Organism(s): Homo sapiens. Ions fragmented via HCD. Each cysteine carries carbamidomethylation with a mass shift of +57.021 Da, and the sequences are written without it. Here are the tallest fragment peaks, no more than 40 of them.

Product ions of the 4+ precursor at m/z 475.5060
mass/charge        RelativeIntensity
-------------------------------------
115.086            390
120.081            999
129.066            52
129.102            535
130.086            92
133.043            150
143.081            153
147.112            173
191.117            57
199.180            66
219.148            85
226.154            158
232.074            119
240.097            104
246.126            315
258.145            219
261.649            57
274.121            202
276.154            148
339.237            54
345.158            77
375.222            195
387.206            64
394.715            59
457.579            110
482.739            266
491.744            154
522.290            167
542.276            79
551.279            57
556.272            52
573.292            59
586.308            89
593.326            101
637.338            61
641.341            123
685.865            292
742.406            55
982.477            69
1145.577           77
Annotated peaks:
  394.715 y7++
  1145.577 y10
  573.292 y10++
  637.338 y11++
  685.865 y12++
  457.579 y12+++
  742.406 y13++
  586.308 y15+++
  143.081 b2
  258.145 y3-NH3
  115.086 a2
  339.237 internal LPK
  345.158 internal ACL
  387.206 internal CLL
  133.043 imm C(cam)
Peptide call: AACLLPKLDELRDEGKA, 0.90
Molecular formula: C81H139N23O27S
Bond coverage: 6 of 16
From protein: Albumin (ALB, P02768)
Protein positions: 199-215
Species: Homo sapiens
Measured neutral mass: 1897.995 Da
Order not shown by the fragments: C3-L4, L8-E10, L11-A17